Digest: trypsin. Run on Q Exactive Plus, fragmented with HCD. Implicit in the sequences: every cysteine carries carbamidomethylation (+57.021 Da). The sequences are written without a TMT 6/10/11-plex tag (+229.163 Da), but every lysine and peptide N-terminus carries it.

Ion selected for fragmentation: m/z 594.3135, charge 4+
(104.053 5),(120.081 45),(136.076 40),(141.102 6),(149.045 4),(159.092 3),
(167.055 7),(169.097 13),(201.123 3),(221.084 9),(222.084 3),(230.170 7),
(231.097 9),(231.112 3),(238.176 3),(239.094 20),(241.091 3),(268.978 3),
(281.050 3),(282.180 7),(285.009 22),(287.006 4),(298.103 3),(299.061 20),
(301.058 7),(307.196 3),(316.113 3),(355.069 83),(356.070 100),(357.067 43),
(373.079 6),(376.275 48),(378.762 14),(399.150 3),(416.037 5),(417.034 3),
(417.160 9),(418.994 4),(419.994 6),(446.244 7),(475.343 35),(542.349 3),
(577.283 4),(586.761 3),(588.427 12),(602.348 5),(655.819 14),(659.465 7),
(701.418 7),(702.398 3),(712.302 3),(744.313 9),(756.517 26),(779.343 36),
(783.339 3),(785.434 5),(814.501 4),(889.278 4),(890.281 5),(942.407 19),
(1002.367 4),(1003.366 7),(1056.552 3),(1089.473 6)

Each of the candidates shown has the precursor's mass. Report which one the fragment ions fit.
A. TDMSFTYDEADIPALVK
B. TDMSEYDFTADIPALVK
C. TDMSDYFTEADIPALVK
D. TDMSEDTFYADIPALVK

Option C, TDMSDYFTEADIPALVK. The b and y ion matches total 9 for A, 9 for B, 12 for C and 9 for D.

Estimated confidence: confident, 99%
Ion assignments:
Imm-M 104.05
Imm-F 120.08
Imm-Y 136.08
tag ion 230.17
y2(2+) 238.18
int IPA 282.18
int EAD-H2O 298.10
int EAD 316.11
y1 376.28
y5(2+) 378.76
int TEAD 417.16
b2 446.24
y2 475.34
b3 577.28
y3 588.43
y4 659.47
y5 756.52
b5 779.34
b6 942.41
b7 1089.47